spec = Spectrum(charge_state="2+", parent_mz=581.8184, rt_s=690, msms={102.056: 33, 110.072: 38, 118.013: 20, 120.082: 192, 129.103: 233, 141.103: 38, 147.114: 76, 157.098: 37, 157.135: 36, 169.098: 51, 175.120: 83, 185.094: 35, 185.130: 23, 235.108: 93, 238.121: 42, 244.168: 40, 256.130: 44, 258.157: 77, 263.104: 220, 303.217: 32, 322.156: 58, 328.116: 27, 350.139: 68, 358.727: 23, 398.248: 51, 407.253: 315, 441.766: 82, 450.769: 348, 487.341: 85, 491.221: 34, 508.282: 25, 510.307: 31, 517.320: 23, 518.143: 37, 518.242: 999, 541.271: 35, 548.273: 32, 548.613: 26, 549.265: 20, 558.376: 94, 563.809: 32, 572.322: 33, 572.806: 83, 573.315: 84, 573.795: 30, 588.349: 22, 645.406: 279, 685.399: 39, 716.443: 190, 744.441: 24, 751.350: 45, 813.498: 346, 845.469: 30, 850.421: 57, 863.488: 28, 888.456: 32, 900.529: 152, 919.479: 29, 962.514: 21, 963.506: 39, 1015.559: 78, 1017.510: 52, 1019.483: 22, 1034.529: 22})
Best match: FDSPASAAIRK
Certainty: 99%
Alternatives: none
PTMs: none; Formula: C51H83N15O16; Theoretical neutral mass: 1161.6142 Da; Intensity explained: 60%; Bond coverage: 9 of 10; Source protein: CobQ/CobB/MinD/ParA nucleotide binding domain protein (DEACI_1027, A0A8S0WM81); Protein positions: 303-313; Taxon: Acididesulfobacillus acetoxydans; Measured neutral mass: 1161.622 Da; Order not fixed by the main ion series: A8-I9
Interpreted peaks:
147.114 y1
303.217 y2
487.341 y4
558.376 y5
645.406 y6
716.443 y7
358.727 y7++
813.498 y8
407.253 y8++
900.529 y9
450.769 y9++
1015.559 y10
508.282 y10++
263.104 b2
350.139 b3
129.103 y1-H2O
398.248 y8-H2O++
441.766 y9-H2O++
235.108 a2
572.806 precursor-H2O++
141.103 int. PA-CO
157.098 int. SP-CO
157.135 int. AI-CO
169.098 int. PA
185.094 int. SP
185.130 int. AI
238.121 int. SPA-H2O
256.130 int. SPA
120.082 immonium F

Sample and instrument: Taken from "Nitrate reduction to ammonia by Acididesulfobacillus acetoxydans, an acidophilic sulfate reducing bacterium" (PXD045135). Derived from Acididesulfobacillus acetoxydans. Enzyme used for proteolysis: trypsin. The fragmentation method was HCD, and the measurements were made on Orbitrap Exploris 480.